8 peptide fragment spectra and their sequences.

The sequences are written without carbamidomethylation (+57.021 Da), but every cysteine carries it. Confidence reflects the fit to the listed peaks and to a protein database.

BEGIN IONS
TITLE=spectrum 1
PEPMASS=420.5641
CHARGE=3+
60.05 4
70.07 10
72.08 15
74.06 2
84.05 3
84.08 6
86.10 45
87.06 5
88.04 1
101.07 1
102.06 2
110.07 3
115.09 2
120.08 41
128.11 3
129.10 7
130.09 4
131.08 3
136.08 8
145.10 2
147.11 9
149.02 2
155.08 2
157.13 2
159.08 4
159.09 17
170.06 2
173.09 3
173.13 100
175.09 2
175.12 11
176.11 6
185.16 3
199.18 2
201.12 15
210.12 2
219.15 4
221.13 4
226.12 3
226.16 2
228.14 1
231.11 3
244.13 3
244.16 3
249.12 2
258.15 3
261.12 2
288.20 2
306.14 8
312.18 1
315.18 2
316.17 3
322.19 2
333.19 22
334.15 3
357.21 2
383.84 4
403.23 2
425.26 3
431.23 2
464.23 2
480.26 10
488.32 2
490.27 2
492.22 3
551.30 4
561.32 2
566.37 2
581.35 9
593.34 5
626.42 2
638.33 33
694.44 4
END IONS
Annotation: y(1)+ = 175.12, y(2)+ = 322.19, y(3)++ = 210.12, y(4)+ = 490.27, y(5)+ = 561.32, y(10)++ = 551.30, b(2)+ = 159.08, b(3)+ = 258.15, b(4)+ = 357.21, a(1)+ = 60.05, a(2)+ = 131.08, internal-APF = 316.17, immonium P = 70.07, immonium V = 72.08, immonium Q-NH3 = 84.05, immonium D = 88.04, immonium Q = 101.07, immonium F = 120.08
Ranking: {"SAVVQVDAAPFR": "99%"}

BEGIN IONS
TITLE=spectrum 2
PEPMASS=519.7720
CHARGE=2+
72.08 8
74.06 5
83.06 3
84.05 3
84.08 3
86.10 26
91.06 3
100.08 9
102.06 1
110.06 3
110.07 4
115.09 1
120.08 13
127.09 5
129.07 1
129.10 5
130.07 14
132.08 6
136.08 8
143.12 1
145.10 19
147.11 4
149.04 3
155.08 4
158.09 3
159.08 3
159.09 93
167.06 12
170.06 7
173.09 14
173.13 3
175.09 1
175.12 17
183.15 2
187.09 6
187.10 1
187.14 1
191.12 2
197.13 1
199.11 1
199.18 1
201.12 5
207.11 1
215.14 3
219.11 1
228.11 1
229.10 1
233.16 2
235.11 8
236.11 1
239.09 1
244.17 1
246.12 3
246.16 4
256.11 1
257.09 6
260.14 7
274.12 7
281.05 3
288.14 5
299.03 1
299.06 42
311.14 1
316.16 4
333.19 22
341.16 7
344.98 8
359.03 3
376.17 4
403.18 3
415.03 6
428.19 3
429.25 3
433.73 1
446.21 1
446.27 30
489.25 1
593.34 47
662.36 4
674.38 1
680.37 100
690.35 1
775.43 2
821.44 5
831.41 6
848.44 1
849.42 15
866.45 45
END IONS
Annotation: y(1)+ = 175.12, y(2)+ = 246.16, y(3)+ = 333.19, y(4)+ = 446.27, y(5)+ = 593.34, y(6)+ = 680.37, y(7)+ = 866.45, y(7)++ = 433.73, b(2)+ = 173.09, b(4)+ = 446.21, y(1)-NH3+ = 158.09, y(3)-NH3+ = 316.16, y(4)-NH3+ = 429.25, y(6)-H2O+ = 662.36, y(7)-H2O+ = 848.44, y(7)-NH3+ = 849.42, b(2)-H2O+ = 155.08, b(3)-H2O+ = 341.16, b(4)-H2O+ = 428.19, a(2)+ = 145.10, internal-SA = 159.08, internal-LS-CO = 173.13, internal-LS = 201.12, internal-SF-CO = 207.11, internal-SF = 235.11, internal-WS-CO = 246.12, internal-WS-H2O = 256.11, internal-TW-CO = 260.14, internal-WS = 274.12, internal-TW = 288.14, immonium T = 74.06, immonium L/I = 86.10, immonium F = 120.08, immonium W = 159.09, internal-SF isotope = 236.11
Ranking: {"ATWSFLSAR": "99%"}

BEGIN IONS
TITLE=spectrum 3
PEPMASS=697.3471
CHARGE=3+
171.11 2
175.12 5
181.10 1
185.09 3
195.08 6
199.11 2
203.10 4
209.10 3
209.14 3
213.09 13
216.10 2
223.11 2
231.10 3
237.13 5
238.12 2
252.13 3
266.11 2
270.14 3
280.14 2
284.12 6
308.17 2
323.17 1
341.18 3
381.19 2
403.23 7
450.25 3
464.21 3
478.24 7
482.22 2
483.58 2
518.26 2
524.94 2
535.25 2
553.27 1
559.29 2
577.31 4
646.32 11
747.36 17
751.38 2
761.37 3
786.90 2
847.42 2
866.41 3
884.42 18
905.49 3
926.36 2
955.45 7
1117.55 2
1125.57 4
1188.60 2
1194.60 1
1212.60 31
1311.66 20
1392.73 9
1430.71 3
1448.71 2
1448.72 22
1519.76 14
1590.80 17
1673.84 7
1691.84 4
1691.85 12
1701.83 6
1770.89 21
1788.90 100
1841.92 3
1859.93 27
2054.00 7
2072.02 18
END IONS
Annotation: y(1)+ = 175.12, y(3)+ = 403.23, y(4)+ = 518.26, y(5)+ = 646.32, y(6)+ = 747.36, y(7)+ = 884.42, y(8)+ = 955.45, y(10)+ = 1125.57, y(11)+ = 1212.60, y(12)+ = 1311.66, y(13)+ = 1448.72, y(14)+ = 1519.76, y(15)+ = 1590.80, y(16)+ = 1691.85, y(17)+ = 1788.90, y(18)+ = 1859.93, b(2)+ = 231.10, b(16)++ = 786.90, y(7)-H2O+ = 866.41, y(13)-H2O+ = 1430.71, y(14)-H2O++ = 751.38, y(16)-H2O+ = 1673.84, y(17)-H2O+ = 1770.89, y(18)-H2O+ = 1841.92, b(2)-H2O+ = 213.09, b(3)-H2O+ = 284.12, b(5)-H2O+ = 482.22, b(6)-H2O+ = 553.27, b(8)-H2O++ = 381.19, b(12)-H2O++ = 559.29, b(13)-H2O+ = 1188.60, a(2)+ = 203.10, internal-GL = 171.11, internal-PT-H2O = 181.10, internal-PT = 199.11, internal-AH = 209.10, internal-HV-CO = 209.14, internal-HV = 237.13, internal-TAP-H2O = 252.13, internal-TAP = 270.14, internal-AAH = 280.14, internal-AHV = 308.17, internal-APTA = 341.18, internal-PTAAH = 478.24, internal-PTAAHV = 577.31
Ranking: {"ETAPTAAHVSGLAHTQDVER": "99%"}

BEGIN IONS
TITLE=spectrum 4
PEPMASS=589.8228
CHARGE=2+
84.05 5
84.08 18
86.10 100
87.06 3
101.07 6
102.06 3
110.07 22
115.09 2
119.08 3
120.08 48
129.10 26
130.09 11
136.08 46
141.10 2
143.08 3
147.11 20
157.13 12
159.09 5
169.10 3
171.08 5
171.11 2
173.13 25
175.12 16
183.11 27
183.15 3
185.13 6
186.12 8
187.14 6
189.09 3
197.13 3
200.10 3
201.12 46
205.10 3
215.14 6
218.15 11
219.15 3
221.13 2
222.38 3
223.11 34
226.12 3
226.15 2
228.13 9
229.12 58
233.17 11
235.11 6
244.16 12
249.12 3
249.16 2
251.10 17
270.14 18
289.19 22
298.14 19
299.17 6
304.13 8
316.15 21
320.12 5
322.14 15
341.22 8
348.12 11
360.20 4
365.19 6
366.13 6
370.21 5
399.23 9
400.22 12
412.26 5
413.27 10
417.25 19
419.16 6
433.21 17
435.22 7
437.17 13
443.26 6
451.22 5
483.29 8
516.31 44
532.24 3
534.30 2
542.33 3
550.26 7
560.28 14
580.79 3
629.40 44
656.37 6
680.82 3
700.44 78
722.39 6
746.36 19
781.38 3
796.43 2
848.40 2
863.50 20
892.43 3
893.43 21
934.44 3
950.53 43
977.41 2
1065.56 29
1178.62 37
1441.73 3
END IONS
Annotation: y(1)+ = 147.11, y(2)+ = 218.15, y(3)+ = 289.19, y(4)+ = 417.25, y(5)+ = 516.31, y(6)+ = 629.40, y(7)+ = 700.44, y(8)+ = 863.50, y(9)+ = 950.53, y(10)+ = 1065.56, b(2)+ = 229.12, b(3)+ = 316.15, b(5)+ = 550.26, y(1)-H2O+ = 129.10, y(1)-NH3+ = 130.09, y(4)-H2O+ = 399.23, y(4)-NH3+ = 400.22, b(3)-H2O+ = 298.14, b(5)-H2O+ = 532.24, a(2)+ = 201.12, internal-AA-CO = 115.09, internal-AA = 143.08, internal-AI-CO = 157.13, internal-AI = 185.13, internal-QA = 200.10, internal-SY-CO = 223.11, internal-VQ = 228.13, internal-YA = 235.11, internal-SY = 251.10, internal-VQA = 299.17, internal-SYA-H2O = 304.13, internal-SYA = 322.14, internal-IVQ = 341.22, internal-DSY-H2O = 348.12, internal-DSY = 366.13, internal-VQAA = 370.21, internal-AIVQ = 412.26, internal-SYAI = 435.22, internal-DSYA = 437.17, immonium Q-NH3 = 84.05, immonium K-NH3 = 84.08, immonium L/I = 86.10, immonium Q = 101.07, immonium Y = 136.08
Ranking: {"LDSYAIVQAAK": "99%"}

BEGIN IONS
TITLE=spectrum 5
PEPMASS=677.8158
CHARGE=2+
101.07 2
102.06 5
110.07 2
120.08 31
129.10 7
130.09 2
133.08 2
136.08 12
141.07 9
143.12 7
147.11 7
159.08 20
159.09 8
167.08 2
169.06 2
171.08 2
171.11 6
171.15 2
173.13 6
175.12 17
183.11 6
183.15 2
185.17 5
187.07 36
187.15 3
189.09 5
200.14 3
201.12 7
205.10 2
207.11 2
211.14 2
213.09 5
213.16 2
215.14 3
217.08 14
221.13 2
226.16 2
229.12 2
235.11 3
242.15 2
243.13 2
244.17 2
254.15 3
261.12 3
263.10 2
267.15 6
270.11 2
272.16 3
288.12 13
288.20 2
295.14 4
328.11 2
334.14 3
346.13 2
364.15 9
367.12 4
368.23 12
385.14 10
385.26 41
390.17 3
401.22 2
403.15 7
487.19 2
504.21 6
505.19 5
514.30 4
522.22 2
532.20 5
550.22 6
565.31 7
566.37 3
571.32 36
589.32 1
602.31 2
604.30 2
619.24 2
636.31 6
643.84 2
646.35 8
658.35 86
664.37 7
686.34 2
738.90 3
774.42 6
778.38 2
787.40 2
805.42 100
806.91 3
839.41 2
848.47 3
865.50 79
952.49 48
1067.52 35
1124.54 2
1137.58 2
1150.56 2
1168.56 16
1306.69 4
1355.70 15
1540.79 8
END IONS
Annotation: y(1)+ = 175.12, y(2)+ = 288.20, y(3)+ = 385.26, y(4)+ = 514.30, y(5)+ = 571.32, y(6)+ = 658.35, y(7)+ = 805.42, y(8)+ = 952.49, y(9)+ = 1067.52, y(10)+ = 1168.56, b(2)+ = 187.07, b(3)+ = 288.12, b(4)+ = 403.15, b(5)+ = 550.22, y(3)-NH3+ = 368.23, y(7)-H2O+ = 787.40, y(10)-H2O+ = 1150.56, b(2)-H2O+ = 169.06, b(3)-H2O+ = 270.11, b(4)-H2O+ = 385.14, b(5)-H2O+ = 532.20, a(2)+ = 159.08, a(5)+ = 522.22, internal-PL-CO = 183.15, internal-TD-CO = 189.09, internal-FS-CO = 207.11, internal-PL = 211.14, internal-TD = 217.08, internal-FS = 235.11, internal-DF = 263.10, internal-FF-CO = 267.15, internal-FF = 295.14, internal-TDF = 364.15, immonium E = 102.06, immonium F = 120.08
Ranking: {"GETDFFSGEPLR": "99%"}

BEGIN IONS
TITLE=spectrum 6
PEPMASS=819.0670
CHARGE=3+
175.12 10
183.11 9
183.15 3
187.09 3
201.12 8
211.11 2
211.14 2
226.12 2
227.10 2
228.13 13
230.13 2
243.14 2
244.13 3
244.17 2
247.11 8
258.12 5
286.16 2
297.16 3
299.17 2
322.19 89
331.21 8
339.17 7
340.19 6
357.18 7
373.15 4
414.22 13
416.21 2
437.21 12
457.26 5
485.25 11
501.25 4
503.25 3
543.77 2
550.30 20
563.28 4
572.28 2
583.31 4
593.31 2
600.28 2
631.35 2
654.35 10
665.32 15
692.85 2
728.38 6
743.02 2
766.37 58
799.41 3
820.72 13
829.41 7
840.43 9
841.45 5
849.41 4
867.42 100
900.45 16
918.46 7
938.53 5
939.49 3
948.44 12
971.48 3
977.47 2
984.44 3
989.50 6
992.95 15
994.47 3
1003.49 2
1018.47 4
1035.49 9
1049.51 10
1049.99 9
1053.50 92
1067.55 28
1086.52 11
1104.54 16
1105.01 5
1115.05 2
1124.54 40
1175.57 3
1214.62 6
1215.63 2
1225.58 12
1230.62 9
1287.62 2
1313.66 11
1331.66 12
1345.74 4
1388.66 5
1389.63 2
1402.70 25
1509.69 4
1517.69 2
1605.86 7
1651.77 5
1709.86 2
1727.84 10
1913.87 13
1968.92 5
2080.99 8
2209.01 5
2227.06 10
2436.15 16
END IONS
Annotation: y(1)+ = 175.12, y(2)+ = 322.19, y(3)+ = 437.21, y(4)+ = 550.30, y(5)+ = 665.32, y(6)+ = 766.37, y(7)+ = 867.42, y(8)+ = 1053.50, y(9)+ = 1124.54, y(10)+ = 1225.58, y(11)+ = 1388.66, y(12)+ = 1517.69, y(14)+ = 1727.84, b(3)+ = 228.13, b(4)+ = 414.22, b(5)+ = 485.25, b(6)+ = 600.28, b(7)+ = 728.38, b(10)+ = 1067.55, b(11)+ = 1230.62, b(12)+ = 1331.66, b(13)+ = 1402.70, y(7)-H2O+ = 849.41, y(8)-H2O+ = 1035.49, y(16)-NH3++ = 977.47, b(12)-H2O+ = 1313.66, b(13)-H2O++ = 692.85, a(5)+ = 457.26, internal-PL-CO = 183.15, internal-PL = 211.14, internal-WA-CO = 230.13, internal-LE = 243.14, internal-WA = 258.12, internal-VW = 286.16, internal-PLE = 340.19, internal-WAD = 373.15, internal-WADK = 501.25, internal-PLEY = 503.25
Ranking: {"GAVWADKPLEYTAWTTDIDFR": "99%"}

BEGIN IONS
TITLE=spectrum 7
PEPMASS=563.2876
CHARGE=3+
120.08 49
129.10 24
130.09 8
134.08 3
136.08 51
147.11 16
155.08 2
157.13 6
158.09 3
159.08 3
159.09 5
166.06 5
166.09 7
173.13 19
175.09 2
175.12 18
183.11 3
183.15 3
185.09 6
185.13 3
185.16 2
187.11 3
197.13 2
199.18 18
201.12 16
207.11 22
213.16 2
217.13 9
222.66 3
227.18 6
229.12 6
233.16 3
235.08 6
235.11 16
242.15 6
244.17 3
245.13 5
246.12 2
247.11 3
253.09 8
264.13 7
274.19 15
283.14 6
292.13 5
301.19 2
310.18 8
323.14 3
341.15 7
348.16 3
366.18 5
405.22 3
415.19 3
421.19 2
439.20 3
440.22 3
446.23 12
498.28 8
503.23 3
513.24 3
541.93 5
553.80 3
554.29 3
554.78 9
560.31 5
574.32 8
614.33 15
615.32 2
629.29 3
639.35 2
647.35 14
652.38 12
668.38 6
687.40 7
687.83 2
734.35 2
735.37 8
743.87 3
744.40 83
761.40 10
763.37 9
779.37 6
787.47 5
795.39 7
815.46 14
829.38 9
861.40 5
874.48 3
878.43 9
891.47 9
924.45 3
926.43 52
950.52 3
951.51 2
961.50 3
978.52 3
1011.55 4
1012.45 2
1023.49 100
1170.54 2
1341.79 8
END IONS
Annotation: y(1)+ = 175.12, y(2)+ = 274.19, y(4)+ = 498.28, y(7)+ = 829.38, y(7)++ = 415.19, y(8)+ = 926.43, y(9)+ = 1023.49, b(2)+ = 227.18, y(1)-NH3+ = 158.09, y(13)-NH3++ = 779.37, b(6)-H2O+ = 744.40, a(2)+ = 199.18, internal-PS = 185.09, internal-FP-CO = 217.13, internal-LQ = 242.15, internal-FP = 245.13, internal-QY-CO = 264.13, internal-QY = 292.13, internal-QYF = 439.20, immonium F = 120.08, immonium Y = 136.08
Ranking: {"LLQYFPPSEDSHVR": "99%"}

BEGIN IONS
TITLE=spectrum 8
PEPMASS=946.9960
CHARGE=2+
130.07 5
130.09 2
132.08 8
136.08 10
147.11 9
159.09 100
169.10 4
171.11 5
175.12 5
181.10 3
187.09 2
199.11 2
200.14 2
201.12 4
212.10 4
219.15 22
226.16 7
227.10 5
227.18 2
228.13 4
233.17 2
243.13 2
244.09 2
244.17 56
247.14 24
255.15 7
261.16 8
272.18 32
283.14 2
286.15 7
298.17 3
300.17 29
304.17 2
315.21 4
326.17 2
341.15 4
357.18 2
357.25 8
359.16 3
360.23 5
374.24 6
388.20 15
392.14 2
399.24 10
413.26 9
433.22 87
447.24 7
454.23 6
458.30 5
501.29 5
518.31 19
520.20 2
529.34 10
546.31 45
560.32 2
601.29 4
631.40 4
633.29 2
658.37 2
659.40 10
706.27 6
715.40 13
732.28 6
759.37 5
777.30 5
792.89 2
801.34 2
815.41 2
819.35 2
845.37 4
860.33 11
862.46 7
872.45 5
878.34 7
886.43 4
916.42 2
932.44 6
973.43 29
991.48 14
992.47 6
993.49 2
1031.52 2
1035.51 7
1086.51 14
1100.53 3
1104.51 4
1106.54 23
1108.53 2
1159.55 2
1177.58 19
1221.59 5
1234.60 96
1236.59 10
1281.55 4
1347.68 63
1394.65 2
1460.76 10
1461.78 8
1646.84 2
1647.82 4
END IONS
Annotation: y(1)+ = 147.11, y(2)+ = 244.17, y(3)+ = 357.25, y(4)+ = 458.30, y(5)+ = 529.34, y(7)+ = 715.40, y(8)+ = 862.46, y(10)+ = 1106.54, y(11)+ = 1177.58, y(12)+ = 1234.60, y(13)+ = 1347.68, y(14)+ = 1460.76, y(15)+ = 1646.84, b(2)+ = 247.14, b(3)+ = 433.22, b(4)+ = 546.31, b(5)+ = 659.40, b(9)+ = 1031.52, y(1)-NH3+ = 130.09, y(2)-H2O+ = 226.16, y(11)-H2O+ = 1159.55, y(15)-NH3++ = 815.41, a(2)+ = 219.15, a(4)+ = 518.31, a(5)+ = 631.40, internal-LG = 171.11, internal-LL = 227.18, internal-GAD = 244.09, internal-WL-CO = 272.18, internal-VW = 286.15, internal-WL = 300.17, internal-LGAD = 357.18, internal-GEAT = 359.16, internal-DEF = 392.14, internal-VWL = 399.24, internal-WLL = 413.26, immonium W = 159.09
Ranking: {"FVWLLGADEFGEATIPK": "99%"}

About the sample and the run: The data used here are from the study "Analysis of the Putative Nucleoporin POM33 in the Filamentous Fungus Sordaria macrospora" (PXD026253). The sample is from Sordaria macrospora. Enzyme used for proteolysis: trypsin. The experiment used Q Exactive HF as its mass spectrometer. Charge deconvolution was applied to those fragments whose charge was readable.